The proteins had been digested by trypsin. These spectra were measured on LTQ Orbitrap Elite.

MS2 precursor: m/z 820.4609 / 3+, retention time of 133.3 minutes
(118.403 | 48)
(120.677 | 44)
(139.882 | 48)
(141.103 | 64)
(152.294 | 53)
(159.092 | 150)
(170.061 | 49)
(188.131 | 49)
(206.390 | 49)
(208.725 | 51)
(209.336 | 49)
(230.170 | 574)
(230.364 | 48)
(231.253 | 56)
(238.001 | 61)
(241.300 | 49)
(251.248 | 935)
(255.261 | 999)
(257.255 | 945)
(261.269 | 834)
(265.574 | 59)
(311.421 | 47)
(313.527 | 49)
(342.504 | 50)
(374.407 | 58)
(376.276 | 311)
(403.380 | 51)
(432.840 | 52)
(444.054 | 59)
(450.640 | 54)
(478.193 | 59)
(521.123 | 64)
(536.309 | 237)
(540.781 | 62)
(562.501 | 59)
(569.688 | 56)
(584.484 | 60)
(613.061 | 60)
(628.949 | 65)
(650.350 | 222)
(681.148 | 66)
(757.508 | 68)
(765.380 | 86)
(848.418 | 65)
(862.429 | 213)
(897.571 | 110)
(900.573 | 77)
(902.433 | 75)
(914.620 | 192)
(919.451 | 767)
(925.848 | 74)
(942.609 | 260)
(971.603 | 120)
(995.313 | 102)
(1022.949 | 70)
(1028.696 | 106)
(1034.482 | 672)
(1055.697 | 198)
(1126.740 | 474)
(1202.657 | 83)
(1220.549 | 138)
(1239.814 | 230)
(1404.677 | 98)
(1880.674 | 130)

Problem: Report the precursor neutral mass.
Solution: That works out to 2458.361 Da: (m/z − 1.00728) × 3.

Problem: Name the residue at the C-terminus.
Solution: K, lysine.

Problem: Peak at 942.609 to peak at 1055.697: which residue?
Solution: Between the peaks lies a gap of 113.088, matching leucine or isoleucine (L/I), for which the residue mass is 113.084.

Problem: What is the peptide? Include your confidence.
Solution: {"(tmt)-LK(tmt)NQIALWN(deam)GPDNC(cam)K(tmt)": 0.99}

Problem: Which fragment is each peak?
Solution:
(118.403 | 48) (n/a)
(120.677 | 44) (n/a)
(139.882 | 48) (n/a)
(141.103 | 64) (n/a)
(152.294 | 53) (n/a)
(159.092 | 150) (immonium W)
(170.061 | 49) (n/a)
(188.131 | 49) (n/a)
(206.390 | 49) (n/a)
(208.725 | 51) (n/a)
(209.336 | 49) (n/a)
(230.170 | 574) (whole tag)
(230.364 | 48) (n/a)
(231.253 | 56) (n/a)
(238.001 | 61) (n/a)
(241.300 | 49) (n/a)
(251.248 | 935) (n/a)
(255.261 | 999) (n/a)
(257.255 | 945) (n/a)
(261.269 | 834) (n/a)
(265.574 | 59) (n/a)
(311.421 | 47) (n/a)
(313.527 | 49) (n/a)
(342.504 | 50) (n/a)
(374.407 | 58) (n/a)
(376.276 | 311) (y1+)
(403.380 | 51) (n/a)
(432.840 | 52) (n/a)
(444.054 | 59) (n/a)
(450.640 | 54) (n/a)
(478.193 | 59) (n/a)
(521.123 | 64) (n/a)
(536.309 | 237) (y2+)
(540.781 | 62) (n/a)
(562.501 | 59) (n/a)
(569.688 | 56) (n/a)
(584.484 | 60) (n/a)
(613.061 | 60) (n/a)
(628.949 | 65) (n/a)
(650.350 | 222) (y3+)
(681.148 | 66) (n/a)
(757.508 | 68) (n/a)
(765.380 | 86) (y4+)
(848.418 | 65) (n/a)
(862.429 | 213) (y5+)
(897.571 | 110) (n/a)
(900.573 | 77) (n/a)
(902.433 | 75) (y6-NH3+)
(914.620 | 192) (a4+)
(919.451 | 767) (y6+)
(925.848 | 74) (n/a)
(942.609 | 260) (b4+)
(971.603 | 120) (n/a)
(995.313 | 102) (n/a)
(1022.949 | 70) (n/a)
(1028.696 | 106) (n/a)
(1034.482 | 672) (y7+)
(1055.697 | 198) (b5+)
(1126.740 | 474) (b6+)
(1202.657 | 83) (n/a)
(1220.549 | 138) (y8+)
(1239.814 | 230) (b7+)
(1404.677 | 98) (y10+)
(1880.674 | 130) (n/a)

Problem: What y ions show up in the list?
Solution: y1, y2, y3, y4, y5, y6, y7, y8 and y10.

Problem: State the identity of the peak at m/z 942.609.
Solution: The ion b4+ accounts for m/z 942.609: the first 4 residues (LKNQ), charge 1+.